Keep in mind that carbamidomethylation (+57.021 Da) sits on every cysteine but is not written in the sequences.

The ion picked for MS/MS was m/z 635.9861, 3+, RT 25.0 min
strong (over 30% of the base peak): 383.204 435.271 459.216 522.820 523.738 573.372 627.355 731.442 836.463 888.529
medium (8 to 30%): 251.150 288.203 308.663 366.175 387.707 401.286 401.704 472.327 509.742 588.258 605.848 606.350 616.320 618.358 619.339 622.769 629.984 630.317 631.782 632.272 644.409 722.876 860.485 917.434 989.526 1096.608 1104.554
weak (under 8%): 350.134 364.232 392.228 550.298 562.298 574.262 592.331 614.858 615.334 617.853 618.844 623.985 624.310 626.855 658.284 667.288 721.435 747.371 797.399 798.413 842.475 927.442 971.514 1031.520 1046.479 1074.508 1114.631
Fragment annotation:
251.150,b2
288.203,y2
308.663,b5++
364.232,b3
366.175,internal LHD
401.286,y3
401.704,b6++
459.216,b7++
472.327,y4
523.738,b8++
573.372,y5
588.258,b9++
616.320,b5
622.769,b10-H2O++
629.984,precursor-H2O+++
630.317,precursor-NH3+++
631.782,b10++
644.409,y6
658.284,b11-H2O++
667.288,b11++
731.442,y7
842.475,y8-H2O
860.485,y8
917.434,b7
971.514,y9-H2O
989.526,y9
1046.479,b8
1104.554,y10
First choice: HILHDWDEESATAILR (confident)
Modified residues: none; Chemical formula: C84H128N24O27; Calculated mass: 1904.9381 Da; Precursor mass error: -0.8 ppm; Bond coverage: 12 of 15; Observed mass: 1904.936 Da

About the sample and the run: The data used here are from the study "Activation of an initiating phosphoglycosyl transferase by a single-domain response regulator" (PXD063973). Taxonomy: Myxococcus xanthus DK 1622. The sample: strain: DK1622 background; material: cells. Proteolytic enzyme: trypsin. Mass spectrometer Orbitrap Exploris 480, fragmentation HCD.